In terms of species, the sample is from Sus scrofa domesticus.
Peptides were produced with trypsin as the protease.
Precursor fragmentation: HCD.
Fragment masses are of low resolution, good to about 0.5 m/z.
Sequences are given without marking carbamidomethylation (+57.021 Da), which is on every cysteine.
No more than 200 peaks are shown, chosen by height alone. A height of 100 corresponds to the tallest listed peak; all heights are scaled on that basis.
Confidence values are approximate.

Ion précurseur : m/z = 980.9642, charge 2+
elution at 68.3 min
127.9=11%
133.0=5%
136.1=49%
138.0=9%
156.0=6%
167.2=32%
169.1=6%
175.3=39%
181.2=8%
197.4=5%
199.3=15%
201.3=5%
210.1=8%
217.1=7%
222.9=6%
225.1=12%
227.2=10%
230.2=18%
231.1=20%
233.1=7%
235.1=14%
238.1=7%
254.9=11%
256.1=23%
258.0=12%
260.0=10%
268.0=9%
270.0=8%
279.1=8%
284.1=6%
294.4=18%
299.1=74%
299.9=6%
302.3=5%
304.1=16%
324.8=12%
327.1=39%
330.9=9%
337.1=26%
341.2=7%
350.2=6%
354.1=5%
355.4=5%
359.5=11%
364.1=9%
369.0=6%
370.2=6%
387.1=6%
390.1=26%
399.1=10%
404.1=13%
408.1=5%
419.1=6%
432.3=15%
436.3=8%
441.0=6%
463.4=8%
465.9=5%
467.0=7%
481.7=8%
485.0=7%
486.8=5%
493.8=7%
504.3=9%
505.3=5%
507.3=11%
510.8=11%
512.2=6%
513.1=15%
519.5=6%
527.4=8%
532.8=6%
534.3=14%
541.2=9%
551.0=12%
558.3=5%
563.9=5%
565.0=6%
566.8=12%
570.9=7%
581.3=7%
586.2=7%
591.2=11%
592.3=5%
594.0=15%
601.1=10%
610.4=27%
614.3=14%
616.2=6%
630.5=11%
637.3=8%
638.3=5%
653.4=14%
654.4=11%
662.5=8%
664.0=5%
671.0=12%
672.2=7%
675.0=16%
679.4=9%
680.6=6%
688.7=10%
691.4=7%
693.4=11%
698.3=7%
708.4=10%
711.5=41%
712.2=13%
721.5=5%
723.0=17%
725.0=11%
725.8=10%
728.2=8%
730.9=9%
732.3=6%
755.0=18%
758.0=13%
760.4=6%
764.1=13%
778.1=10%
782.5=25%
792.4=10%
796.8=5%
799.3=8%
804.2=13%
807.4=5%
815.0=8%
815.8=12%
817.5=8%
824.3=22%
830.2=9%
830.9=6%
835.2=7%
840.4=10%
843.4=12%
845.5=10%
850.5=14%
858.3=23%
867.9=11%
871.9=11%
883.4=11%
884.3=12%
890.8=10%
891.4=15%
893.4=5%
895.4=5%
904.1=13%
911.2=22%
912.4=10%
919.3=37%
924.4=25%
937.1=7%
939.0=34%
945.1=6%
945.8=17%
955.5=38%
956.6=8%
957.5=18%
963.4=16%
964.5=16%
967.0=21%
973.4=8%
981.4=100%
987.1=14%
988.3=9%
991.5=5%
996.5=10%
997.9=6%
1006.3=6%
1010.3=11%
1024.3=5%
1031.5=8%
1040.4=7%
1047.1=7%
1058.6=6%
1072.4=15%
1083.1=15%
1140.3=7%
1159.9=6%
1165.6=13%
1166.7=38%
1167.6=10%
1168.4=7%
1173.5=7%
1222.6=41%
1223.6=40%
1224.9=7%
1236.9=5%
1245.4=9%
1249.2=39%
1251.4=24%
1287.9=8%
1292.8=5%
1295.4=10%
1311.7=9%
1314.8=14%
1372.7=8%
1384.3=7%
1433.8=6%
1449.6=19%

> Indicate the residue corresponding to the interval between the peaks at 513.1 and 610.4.
The match is proline (P): gap 97.3, residue mass 97.1.

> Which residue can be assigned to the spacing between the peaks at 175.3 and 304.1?
That is a gap of 128.8, so it matches glutamate (E) (residue mass 129.0).

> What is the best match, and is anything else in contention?
  YYADPEGPLPFPYFER, 99%

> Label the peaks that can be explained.
y1 at 175.3; a2 at 299.1; y2 at 304.1; b2 at 327.1; b4 at 513.1; b5 at 610.4; y4 at 614.3; y5 at 711.5; b6-H2O at 721.5; y13^2 at 782.5; y6 at 858.3; b8 at 893.4; y7 at 955.5; y7 iso1 at 956.6; b9 at 1006.3; y9 at 1165.6; y10 at 1222.6; y10 iso1 at 1223.6

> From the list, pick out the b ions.
b2, b4, b5, b8 and b9.